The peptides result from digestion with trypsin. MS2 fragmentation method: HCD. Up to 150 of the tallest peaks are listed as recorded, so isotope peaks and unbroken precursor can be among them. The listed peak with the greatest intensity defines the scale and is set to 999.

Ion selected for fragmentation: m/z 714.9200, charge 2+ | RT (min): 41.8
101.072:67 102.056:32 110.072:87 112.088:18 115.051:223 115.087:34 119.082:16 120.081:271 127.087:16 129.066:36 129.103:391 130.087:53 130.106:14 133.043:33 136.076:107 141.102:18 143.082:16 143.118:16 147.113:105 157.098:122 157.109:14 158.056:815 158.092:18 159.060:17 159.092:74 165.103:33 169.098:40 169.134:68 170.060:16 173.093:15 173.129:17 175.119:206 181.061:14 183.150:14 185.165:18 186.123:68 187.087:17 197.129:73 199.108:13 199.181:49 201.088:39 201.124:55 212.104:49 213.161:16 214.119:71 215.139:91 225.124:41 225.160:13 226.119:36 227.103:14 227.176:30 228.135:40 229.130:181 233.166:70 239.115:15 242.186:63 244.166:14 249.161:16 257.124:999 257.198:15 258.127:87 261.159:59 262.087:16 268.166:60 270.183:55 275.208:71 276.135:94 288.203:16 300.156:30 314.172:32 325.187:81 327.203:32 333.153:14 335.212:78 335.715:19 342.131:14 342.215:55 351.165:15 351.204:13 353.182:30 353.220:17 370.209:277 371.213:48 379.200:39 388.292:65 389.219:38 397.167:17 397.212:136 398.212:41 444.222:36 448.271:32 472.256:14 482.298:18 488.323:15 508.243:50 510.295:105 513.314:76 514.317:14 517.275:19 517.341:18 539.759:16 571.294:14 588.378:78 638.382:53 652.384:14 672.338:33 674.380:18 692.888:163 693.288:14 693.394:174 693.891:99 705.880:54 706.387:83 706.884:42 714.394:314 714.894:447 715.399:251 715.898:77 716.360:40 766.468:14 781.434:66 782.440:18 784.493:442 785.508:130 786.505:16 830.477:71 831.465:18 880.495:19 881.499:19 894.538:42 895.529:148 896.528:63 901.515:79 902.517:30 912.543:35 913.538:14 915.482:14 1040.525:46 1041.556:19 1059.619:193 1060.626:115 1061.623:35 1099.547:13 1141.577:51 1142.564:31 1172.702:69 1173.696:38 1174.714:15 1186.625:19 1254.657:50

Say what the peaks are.
y1 +K 147.113
y2 +K 275.208
y3 +L 388.292
y5 +AE 588.378
y7 +PV 784.493
y8 +Q 912.543
y9 +F 1059.619
y10 +I 1172.702
b1 +[Carbamyl]-N 158.056
b2 +V 257.124
b3 +I 370.209
b4 +F 517.275
y1-18 129.103
y1-17 130.087
y2-18 257.198
y8-18 894.538
y8-17 895.529
y8-17(2+) 448.271
b2-18 239.115
b3-17 353.182
a2 229.130
a3 342.215
internal PV-28 169.134
internal AE-28 173.093
internal VI-28 185.165
internal PV 197.129
internal AE 201.088
internal VI 213.161
internal QP 226.119
internal IF-28 233.166
internal LK 242.186
internal IF 261.159
internal PVA 268.166
internal FQ 276.135
internal VAE 300.156
internal AEL 314.172
internal QPV 325.187
internal IFQ 389.219
internal FQPV 472.256
internal PVAEL 510.295
imm(Q) 101.072
imm(E) 102.056
imm(F) 120.081
y1-18 13C 130.106
b1 13C 159.060
b2 13C 258.127
b3 13C 371.213
y8-17 13C 896.528
y9 13C 1060.626
y9 13C2 1061.623
y10 13C 1173.696

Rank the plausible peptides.
[Carbamyl]-NVIFQPVAELKK (prob. 0.90)